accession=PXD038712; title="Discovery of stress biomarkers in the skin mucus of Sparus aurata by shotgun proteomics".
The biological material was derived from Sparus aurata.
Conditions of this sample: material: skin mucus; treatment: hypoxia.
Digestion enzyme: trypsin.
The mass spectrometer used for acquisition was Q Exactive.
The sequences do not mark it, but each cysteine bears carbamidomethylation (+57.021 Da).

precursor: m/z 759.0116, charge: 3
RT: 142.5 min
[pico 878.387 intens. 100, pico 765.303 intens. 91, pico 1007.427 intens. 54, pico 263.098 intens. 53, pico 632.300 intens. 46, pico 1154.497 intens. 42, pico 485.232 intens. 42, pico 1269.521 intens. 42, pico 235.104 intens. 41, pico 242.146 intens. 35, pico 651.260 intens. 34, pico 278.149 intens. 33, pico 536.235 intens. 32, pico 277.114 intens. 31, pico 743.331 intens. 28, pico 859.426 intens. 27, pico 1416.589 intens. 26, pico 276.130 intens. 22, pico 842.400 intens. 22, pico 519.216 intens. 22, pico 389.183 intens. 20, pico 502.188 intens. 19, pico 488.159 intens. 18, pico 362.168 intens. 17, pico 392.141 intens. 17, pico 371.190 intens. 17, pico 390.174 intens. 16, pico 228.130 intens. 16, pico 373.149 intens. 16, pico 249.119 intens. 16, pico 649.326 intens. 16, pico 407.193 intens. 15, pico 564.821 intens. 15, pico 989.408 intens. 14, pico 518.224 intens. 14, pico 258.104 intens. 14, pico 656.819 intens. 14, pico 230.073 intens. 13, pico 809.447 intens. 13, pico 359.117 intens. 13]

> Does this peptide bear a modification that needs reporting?
None.

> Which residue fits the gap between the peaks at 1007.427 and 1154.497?
The difference is 147.070, which corresponds to phenylalanine (F), residue mass 147.068.

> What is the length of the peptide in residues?
Residue count: 18.

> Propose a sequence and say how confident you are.
IQENFQVFDFELNDEEMK
Probability correct: 99%
Other possibilities: none

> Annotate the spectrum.
242.146	b2
258.104	int QE
276.130	int FQ
277.114	int FE
278.149	y2
359.117	int NDE
362.168	int VFD
371.190	b3
389.183	y3-H2O
390.174	int NFQ
392.141	int DFE
407.193	y3
485.232	b4
488.159	int NDEE
518.224	y4-H2O
519.216	int QENF
536.235	y4
632.300	b5
651.260	y5
743.331	b6-NH3
765.303	y6
842.400	b7-NH3
859.426	b7
878.387	y7
1007.427	y8
1154.497	y9
1269.521	y10
1416.589	y11